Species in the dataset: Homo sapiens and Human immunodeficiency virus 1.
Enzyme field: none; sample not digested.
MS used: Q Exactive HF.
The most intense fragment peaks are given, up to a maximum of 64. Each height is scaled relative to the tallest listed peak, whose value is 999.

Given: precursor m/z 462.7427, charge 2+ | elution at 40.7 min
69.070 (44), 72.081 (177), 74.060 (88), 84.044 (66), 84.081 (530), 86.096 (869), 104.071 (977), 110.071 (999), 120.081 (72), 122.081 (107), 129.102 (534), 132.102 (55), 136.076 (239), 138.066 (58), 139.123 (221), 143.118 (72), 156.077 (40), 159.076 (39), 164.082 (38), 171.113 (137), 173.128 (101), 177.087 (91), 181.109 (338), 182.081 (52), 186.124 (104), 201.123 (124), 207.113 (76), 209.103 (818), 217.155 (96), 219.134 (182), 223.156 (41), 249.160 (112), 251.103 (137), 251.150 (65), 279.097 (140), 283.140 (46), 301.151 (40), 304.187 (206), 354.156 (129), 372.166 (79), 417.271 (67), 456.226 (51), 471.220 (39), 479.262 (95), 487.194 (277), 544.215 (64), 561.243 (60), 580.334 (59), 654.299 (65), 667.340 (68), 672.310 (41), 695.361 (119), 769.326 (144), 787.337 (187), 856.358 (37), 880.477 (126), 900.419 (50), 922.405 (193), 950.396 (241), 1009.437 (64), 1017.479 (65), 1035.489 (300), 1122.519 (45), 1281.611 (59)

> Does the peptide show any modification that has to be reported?
None.

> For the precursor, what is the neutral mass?
In daltons, 923.471, from (m/z − 1.00728) × 2.

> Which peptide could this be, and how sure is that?
1) HIIDPATSA (confidence 0.90)

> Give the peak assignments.
y2+ at 177.09, y6+ at 561.24, b2+ at 251.15, b4+ at 479.26, y2-H2O+ at 159.08, a2+ at 223.16, imm(T) at 74.06, imm(L/I) at 86.10, imm(H) at 110.07

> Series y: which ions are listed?
y2 and y6.